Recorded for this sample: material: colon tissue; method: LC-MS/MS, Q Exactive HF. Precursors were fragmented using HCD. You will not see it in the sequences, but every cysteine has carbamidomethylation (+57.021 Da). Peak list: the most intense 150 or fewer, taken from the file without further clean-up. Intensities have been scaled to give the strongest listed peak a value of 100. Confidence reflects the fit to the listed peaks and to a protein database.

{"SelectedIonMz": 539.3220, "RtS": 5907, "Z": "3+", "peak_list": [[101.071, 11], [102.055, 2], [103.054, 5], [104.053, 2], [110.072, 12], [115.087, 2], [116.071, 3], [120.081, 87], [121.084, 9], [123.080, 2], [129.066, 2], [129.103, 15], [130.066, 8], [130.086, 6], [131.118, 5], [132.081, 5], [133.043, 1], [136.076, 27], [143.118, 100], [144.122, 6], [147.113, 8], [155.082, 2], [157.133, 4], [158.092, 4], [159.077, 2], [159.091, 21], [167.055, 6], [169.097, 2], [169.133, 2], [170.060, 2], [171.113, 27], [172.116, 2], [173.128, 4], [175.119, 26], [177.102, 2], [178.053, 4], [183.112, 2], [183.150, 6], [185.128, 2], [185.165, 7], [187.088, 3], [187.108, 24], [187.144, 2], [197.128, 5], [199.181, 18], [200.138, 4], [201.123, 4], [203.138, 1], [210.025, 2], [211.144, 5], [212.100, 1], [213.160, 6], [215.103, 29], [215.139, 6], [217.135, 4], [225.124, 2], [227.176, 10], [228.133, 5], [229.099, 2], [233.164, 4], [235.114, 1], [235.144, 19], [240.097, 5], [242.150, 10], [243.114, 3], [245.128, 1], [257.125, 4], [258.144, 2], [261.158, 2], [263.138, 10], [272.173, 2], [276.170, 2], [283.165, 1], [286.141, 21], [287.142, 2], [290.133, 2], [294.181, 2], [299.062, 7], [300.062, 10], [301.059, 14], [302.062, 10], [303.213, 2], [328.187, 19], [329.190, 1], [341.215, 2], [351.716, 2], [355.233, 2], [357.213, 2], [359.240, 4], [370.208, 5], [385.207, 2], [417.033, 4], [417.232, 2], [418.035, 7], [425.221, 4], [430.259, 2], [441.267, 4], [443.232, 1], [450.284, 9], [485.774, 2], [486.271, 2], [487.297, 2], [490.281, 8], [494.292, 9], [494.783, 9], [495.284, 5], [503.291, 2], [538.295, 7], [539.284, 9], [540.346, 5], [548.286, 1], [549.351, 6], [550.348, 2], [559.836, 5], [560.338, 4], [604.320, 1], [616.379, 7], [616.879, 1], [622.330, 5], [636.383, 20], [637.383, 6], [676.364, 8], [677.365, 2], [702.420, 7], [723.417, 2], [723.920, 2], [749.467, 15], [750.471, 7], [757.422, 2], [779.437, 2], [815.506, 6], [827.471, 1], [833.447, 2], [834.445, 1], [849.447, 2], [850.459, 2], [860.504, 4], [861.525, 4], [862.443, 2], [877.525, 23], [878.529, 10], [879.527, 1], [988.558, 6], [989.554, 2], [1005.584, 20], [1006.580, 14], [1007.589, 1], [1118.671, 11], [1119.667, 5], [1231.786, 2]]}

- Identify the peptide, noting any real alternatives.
  GIDVLLQQLSVFKR
How sure: confident, 99%
Other possibilities: none

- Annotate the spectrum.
  175.119 y(1) +R, 303.213 y(2) +K, 450.284 y(3) +F, 549.351 y(4) +V, 636.383 y(5) +S, 749.467 y(6) +L, 877.525 y(7) +Q, 1005.584 y(8) +Q, 503.291 y(8)²⁺, 1118.671 y(9) +L, 559.836 y(9)²⁺, 616.379 y(10)²⁺ +L, 171.113 b(2) +GI, 286.141 b(3) +D, 385.207 b(4) +V, 158.092 y(1)-NH3, 860.504 y(7)-NH3, 430.259 y(7)-H2O²⁺, 988.558 y(8)-NH3, 494.292 y(8)-H2O²⁺, 494.783 y(8)-NH3²⁺, 143.118 a(2), 258.144 a(3), 357.213 a(4), 169.097 SV-H2O internal, 173.128 LS-CO internal, 183.112 LS-H2O internal, 185.165 VL-CO internal, 187.108 SV internal, 199.181 LL-CO internal, 201.123 LS internal, 213.160 VL internal, 215.103 DV internal, 227.176 LL internal, 242.150 LQ internal, 257.125 QQ internal, 276.170 FK internal, 328.187 IDV internal, 355.233 LLQ internal, 370.208 LQQ internal, 101.071 immonium Q, 120.081 immonium F, 121.084 immonium F 13C, 144.122 a(2) 13C, 172.116 b(2) 13C, 287.142 b(3) 13C, 329.190 IDV internal 13C, 495.284 y(8)-NH3²⁺ 13C, 560.338 y(9)²⁺ 13C, 616.879 y(10)²⁺ 13C, 637.383 y(5) 13C, 750.471 y(6) 13C, 878.529 y(7) 13C, 879.527 y(7) 13C2, 989.554 y(8)-NH3 13C, 1006.580 y(8) 13C, 1007.589 y(8) 13C2, 1119.667 y(9) 13C